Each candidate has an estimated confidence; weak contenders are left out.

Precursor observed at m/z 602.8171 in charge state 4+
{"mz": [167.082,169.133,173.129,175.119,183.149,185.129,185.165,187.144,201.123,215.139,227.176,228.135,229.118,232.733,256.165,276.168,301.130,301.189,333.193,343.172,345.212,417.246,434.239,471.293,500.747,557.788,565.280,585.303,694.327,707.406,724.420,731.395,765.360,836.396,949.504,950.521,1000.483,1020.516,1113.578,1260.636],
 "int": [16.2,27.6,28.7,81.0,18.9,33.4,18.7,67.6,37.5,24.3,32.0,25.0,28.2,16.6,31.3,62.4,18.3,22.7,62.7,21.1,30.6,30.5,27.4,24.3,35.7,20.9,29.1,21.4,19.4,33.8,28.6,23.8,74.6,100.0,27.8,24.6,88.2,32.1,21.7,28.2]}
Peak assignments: y2 +WK 333.193, y3 +T 434.239, y4 +M 565.280, y5 +E 694.327, y6 +A 765.360, y7 +A 836.396, y9 +AL 1020.516, b2 +YH 301.130, b3^2 +R 229.118, b5^2 +EV 343.172, b8 +SLD 1000.483, b8^2 500.747, b9 +L 1113.578, b10 +F 1260.636, internal SL-28 173.129, internal AL 185.129, internal SL 201.123, internal ALA 256.165, internal FK 276.168
Proposed peptides:
  YHREVSLDLFKALAAEMTWK, probability 99%
Formula: C111H170N28O30S | Monoisotopic mass: 2407.2358 Da | Mass error: +1.4 ppm | Cleavages seen: 13 of 19 | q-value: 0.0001 | From protein: Glu/Leu/Phe/Val dehydrogenase family protein (MXAN_4327, Q1D4C2) | Protein positions: 146-165 | Species: Myxococcus xanthus | Precursor neutral mass: 2407.239 Da | Stretches of unproven order: Y1-H2, E4-V5, S6-D8, A12-L13, W19-K20

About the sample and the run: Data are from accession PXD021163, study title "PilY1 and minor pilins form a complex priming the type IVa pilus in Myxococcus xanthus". The sample was obtained from Myxococcus xanthus DK 1622. The protein sample was treated with trypsin for digestion. Acquired on Q Exactive.